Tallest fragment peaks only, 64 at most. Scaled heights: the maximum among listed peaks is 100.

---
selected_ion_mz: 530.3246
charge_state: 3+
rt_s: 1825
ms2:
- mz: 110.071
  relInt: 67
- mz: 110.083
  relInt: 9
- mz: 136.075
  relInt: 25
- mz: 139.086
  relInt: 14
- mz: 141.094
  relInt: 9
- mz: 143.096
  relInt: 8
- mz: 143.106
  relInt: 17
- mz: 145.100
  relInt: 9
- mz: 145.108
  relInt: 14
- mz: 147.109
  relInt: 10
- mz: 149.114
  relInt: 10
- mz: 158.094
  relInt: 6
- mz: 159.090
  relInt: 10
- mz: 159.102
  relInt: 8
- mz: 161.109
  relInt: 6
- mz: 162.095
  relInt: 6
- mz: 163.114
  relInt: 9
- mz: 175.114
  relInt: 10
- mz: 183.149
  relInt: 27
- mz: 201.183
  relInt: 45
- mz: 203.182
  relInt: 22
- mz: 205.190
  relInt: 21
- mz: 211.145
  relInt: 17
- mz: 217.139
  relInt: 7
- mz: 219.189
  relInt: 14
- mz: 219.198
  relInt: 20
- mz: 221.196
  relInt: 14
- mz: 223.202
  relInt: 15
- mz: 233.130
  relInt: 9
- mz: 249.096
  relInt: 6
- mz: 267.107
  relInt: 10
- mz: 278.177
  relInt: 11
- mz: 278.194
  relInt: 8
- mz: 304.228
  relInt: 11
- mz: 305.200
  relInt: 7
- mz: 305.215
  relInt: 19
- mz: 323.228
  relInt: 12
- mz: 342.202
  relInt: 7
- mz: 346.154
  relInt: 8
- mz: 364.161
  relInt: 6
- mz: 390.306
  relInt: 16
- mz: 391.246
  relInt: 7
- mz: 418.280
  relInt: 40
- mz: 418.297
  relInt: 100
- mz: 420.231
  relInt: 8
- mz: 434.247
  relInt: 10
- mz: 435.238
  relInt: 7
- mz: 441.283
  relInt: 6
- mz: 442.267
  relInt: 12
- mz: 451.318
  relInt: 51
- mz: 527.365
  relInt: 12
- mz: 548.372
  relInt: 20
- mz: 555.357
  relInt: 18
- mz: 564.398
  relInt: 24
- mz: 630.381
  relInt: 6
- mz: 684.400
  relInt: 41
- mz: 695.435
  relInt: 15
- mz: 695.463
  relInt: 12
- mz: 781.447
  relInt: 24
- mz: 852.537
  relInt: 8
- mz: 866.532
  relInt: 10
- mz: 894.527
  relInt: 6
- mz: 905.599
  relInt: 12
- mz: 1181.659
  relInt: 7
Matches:
- [iTRAQ8plex]-IHEPIMLK[iTRAQ8plex] (secure, 99%)
Modifications: an iTRAQ 8-plex tag on the N-terminus and an iTRAQ 8-plex tag on K8
Molecular formula: C59[13C]14H125N17[15N]2O17S
Precursor error: -7.1 ppm
Share of listed intensity explained: 39%
Backbone bonds with an ion: 7 of 7
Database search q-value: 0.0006
From protein: Eukaryotic translation initiation factor 3 subunit A (EIF3A, A0ABI7WQT7)
Taxon: Felis catus
Neutral mass: 1587.952 Da
Identified fragments: 110.071 = imm. H, 278.177 = b2 2+, 364.161 = internal HEP, 390.306 = a1, 418.297 = b1, 451.318 = y1, 527.365 = a2, 555.357 = b2, 564.398 = y2, 684.400 = b3, 695.435 = y3, 781.447 = b4, 866.532 = a5, 894.527 = b5

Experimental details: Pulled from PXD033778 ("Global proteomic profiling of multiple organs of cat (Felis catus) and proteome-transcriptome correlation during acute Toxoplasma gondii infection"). The sample comes from Felis catus. The sample: time: 7 days post-infection. Proteins were digested with trypsin. Acquisition instrument: TripleTOF 5600.